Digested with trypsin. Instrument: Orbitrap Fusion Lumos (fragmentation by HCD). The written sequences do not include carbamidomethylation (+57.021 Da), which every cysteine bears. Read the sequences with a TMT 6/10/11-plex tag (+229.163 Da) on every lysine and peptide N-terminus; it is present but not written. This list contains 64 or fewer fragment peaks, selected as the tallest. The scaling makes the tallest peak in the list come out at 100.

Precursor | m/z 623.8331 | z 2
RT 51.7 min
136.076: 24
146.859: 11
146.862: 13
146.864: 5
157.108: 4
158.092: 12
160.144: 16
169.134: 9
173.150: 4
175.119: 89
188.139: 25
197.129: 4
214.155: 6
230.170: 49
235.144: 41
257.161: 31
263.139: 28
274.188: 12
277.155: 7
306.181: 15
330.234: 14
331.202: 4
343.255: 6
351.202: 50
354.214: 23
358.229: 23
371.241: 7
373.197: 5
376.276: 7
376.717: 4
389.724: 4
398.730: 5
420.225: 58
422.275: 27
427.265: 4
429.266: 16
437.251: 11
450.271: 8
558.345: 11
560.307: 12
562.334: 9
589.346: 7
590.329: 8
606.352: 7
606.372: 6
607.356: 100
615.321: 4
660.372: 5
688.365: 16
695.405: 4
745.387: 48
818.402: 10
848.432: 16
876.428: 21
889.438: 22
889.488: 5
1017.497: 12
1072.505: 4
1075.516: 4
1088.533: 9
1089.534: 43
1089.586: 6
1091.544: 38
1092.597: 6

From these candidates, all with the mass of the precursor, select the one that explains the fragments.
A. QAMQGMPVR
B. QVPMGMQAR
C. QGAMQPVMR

Answer: A, QAMQGMPVR.

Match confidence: 0.99
Explained peaks: y1 175.119 | y2 274.188 | y3 371.241 | y7 818.402 | y8 889.438 | b1 358.229 | b2 429.266 | b3 560.307 | b4 688.365 | b5 745.387 | b6 876.428 | y1-H2O 157.108 | y1-NH3 158.092 | y2-NH3 257.161 | y3-NH3 354.214 | a1 330.234 | a4 660.372 | a6 848.432 | prec-NH3²⁺ 615.321 | intact tag 230.170